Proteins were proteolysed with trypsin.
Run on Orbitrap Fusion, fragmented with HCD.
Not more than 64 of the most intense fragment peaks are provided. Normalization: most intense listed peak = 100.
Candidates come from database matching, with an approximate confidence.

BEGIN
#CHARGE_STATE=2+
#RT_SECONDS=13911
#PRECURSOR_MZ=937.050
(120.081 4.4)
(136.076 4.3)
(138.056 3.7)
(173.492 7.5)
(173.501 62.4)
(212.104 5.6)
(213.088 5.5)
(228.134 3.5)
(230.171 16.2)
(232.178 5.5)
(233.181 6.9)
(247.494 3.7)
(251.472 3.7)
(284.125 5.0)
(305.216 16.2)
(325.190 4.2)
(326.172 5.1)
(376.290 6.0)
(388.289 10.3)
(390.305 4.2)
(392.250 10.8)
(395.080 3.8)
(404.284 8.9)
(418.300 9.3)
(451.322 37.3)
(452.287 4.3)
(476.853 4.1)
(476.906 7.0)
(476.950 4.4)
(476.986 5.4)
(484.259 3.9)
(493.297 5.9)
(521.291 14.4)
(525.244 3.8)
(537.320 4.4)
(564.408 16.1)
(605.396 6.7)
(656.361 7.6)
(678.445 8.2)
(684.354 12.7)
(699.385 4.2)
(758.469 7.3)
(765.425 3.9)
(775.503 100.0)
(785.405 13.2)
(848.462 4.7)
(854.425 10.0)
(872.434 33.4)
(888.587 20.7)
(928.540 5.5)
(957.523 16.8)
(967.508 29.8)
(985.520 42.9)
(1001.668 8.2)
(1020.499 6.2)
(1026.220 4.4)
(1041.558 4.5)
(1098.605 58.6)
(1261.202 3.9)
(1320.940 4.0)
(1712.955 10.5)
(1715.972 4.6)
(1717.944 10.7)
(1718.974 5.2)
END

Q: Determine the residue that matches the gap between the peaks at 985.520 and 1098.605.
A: A gap of 113.085 fits leucine or isoleucine (L/I), residue mass 113.084.

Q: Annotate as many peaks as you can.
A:
y1	451.322
y2	564.408
y3	678.445
y4	775.503
y5	888.587
y6	1001.668
b1	392.250
b2	521.291
b3	684.354
b4	785.405
b5	872.434
b6	985.520
b7	1098.605
y4-NH3	758.469
b5-H2O	854.425
b6-H2O	967.508
a2	493.297
a3	656.361
a6	957.523
precursor-NH3(2+)	928.540
internal PN	212.104
internal NL	228.134
internal LPN	325.190
imm. Y	136.076
whole tag	305.216

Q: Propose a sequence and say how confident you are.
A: (+304.21)-SEYTSLLPNLK(+304.21) - 99%

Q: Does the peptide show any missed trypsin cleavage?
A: None were missed.

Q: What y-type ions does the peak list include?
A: y1, y2, y3, y4, y5 and y6.